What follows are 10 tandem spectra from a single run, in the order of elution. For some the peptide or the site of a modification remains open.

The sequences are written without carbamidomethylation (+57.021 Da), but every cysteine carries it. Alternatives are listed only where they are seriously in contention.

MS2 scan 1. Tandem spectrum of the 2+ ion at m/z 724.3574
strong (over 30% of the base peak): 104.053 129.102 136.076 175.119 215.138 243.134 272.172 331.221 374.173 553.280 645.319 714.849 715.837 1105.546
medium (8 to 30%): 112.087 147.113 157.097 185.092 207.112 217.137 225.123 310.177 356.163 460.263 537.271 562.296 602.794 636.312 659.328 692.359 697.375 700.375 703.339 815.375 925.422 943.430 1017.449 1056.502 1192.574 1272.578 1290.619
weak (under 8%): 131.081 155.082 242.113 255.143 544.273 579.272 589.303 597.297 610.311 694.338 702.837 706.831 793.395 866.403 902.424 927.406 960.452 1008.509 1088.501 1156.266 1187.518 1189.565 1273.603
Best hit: SAPSPTNTLSETSR (high, 95%)
Error: +3.6 ppm | Matched intensity: 30% | Cleavages seen: 8 of 13 | Residues the ladder does not order: S1-A2, T6-N7, S10-S13
Peak assignments:
mz,ion
175.119,y(1)
715.837,precursor-NH3^2+
553.280,y(10)^2+
1105.546,y(10)
645.319,y(12)^2+
112.087,R-NH3 immonium
1192.574,y(11)
636.312,y(12)-H2O^2+
692.359,y(6)
793.395,y(7)
1088.501,y(10)-NH3
544.273,y(10)-H2O^2+
579.272,y(5)
1008.509,y(9)
131.081,a(2)
1273.603,b(13)

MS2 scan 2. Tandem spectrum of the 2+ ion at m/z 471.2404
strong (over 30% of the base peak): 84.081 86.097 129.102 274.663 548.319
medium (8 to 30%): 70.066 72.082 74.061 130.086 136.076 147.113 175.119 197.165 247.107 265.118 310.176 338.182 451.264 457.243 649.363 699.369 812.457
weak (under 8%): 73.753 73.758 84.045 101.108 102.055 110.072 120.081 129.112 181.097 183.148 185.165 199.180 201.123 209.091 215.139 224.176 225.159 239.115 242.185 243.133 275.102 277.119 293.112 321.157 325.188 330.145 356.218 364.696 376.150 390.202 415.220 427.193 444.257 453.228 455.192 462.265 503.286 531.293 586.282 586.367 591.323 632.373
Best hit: EYTPLYR (high, 85%)
Error: +0.9 ppm | Matched intensity: 40% | Cleavages seen: 5 of 6 | Residues the ladder does not order: E1-Y2
Peak assignments:
mz,ion
548.319,y(4)
86.097,L/I immonium
274.663,y(4)^2+
136.076,Y immonium
74.061,T immonium
265.118,a(2)
70.066,P immonium
175.119,y(1)
451.264,y(3)
649.363,y(5)
338.182,y(2)
102.055,a(1)
84.045,E-H2O immonium
293.112,b(2)
376.150,b(3)-H2O
275.102,b(2)-H2O
586.282,b(5)-H2O
129.112,R immonium
321.157,y(2)-NH3
325.188,y(5)^2+
531.293,y(4)-NH3

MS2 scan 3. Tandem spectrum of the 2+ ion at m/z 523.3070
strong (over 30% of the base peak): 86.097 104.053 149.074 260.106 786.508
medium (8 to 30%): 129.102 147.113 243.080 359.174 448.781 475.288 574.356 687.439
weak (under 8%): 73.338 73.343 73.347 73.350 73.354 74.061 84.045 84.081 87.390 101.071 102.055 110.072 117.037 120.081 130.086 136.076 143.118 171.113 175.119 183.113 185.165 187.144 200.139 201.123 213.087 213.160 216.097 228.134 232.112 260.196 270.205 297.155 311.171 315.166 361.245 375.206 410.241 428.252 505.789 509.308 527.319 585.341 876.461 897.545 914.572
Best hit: LNMLSRRR (very low, 25%)
Peak assignments:
mz,ion
104.053,M immonium
86.097,L/I immonium
687.439,y(5)
574.356,y(4)
359.174,b(3)
200.139,a(2)
175.119,y(1)
228.134,b(2)

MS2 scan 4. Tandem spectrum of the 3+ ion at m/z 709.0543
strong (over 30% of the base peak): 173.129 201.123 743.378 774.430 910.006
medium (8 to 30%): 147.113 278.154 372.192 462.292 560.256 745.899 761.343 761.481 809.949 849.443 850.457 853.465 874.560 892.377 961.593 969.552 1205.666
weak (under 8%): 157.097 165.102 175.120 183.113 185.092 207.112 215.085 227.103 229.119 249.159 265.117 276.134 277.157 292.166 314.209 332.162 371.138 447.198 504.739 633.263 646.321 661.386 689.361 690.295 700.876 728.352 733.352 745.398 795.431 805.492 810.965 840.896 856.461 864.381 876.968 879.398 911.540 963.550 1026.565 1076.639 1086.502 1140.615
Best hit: none found

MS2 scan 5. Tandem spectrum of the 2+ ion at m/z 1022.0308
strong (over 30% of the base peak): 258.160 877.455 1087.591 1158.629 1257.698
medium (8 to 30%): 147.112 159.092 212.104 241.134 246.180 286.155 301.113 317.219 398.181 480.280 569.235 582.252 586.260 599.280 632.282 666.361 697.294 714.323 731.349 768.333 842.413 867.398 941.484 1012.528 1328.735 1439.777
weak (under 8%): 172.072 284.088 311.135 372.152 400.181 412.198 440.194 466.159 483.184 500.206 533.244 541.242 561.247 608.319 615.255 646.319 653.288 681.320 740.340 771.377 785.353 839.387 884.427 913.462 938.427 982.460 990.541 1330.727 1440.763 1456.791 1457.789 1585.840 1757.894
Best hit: unidentified

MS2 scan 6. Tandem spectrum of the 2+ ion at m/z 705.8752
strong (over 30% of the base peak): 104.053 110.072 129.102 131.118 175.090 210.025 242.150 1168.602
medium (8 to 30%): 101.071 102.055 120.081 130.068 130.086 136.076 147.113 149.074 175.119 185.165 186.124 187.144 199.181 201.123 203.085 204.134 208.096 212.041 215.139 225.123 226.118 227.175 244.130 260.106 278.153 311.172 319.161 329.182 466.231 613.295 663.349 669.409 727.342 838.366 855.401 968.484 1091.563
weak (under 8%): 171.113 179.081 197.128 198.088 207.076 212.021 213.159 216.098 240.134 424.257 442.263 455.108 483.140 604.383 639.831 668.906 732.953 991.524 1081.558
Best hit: unknown

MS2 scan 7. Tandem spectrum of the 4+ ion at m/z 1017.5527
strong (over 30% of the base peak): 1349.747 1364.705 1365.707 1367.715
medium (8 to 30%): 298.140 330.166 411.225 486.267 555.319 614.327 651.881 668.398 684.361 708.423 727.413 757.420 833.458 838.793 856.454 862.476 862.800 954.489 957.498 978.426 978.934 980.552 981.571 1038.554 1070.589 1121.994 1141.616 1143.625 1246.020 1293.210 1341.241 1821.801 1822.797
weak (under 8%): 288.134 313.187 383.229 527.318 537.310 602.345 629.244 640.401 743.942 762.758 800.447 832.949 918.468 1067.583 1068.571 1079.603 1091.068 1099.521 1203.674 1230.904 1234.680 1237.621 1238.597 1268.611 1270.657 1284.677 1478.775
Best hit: unassigned

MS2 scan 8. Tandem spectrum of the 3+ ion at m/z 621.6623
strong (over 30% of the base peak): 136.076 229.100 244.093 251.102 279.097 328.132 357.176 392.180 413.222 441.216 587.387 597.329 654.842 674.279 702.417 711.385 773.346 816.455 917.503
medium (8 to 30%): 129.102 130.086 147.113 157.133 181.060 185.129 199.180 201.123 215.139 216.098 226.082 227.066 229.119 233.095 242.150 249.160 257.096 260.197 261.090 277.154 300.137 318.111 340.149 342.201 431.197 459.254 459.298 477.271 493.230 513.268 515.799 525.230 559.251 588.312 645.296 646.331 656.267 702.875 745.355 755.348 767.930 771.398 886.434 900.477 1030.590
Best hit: no reliable match

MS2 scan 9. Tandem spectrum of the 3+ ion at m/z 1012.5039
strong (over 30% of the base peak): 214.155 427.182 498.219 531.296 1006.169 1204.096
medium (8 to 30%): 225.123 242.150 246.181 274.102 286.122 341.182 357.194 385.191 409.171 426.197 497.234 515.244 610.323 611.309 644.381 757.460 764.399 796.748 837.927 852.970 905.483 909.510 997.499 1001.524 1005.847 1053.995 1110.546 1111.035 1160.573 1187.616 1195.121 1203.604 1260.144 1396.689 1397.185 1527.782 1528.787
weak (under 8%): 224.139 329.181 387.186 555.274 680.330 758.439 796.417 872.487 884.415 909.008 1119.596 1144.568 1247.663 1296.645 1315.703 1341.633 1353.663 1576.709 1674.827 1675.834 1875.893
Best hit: no confident match

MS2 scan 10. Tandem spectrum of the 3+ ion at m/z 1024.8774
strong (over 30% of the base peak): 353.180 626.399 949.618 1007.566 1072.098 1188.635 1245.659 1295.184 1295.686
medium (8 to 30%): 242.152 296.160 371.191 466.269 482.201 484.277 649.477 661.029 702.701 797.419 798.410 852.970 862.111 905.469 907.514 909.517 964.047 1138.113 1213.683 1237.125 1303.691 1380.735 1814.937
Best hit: EALGLVDTMESIFTENSGTKPLLPLQLR (high, 90%)
Error: -3.6 ppm | Matched intensity: 73% | Cleavages seen: 9 of 27 | Residues the ladder does not order: E1-G4, D7-M9, F13-K20, P21-L23, P24-R28
Peak assignments:
mz,ion
1295.686,y(23)^2+ M+1
1245.659,y(22)^2+
949.618,y(8)
626.399,y(5)
1295.184,y(23)^2+
1007.566,y(18)^2+
1072.098,y(19)^2+
353.180,b(4)-H2O
371.191,b(4)
466.269,b(5)-H2O
296.160,b(3)-H2O
484.277,b(5)
1237.125,y(22)-NH3^2+
907.514,y(16)^2+
964.047,y(17)^2+
242.152,int(LQ)

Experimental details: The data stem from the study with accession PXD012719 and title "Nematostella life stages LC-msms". Biological source: Nematostella vectensis. The peptides come from proteins digested with trypsin. Fragment spectra were generated by HCD and measured on Q Exactive.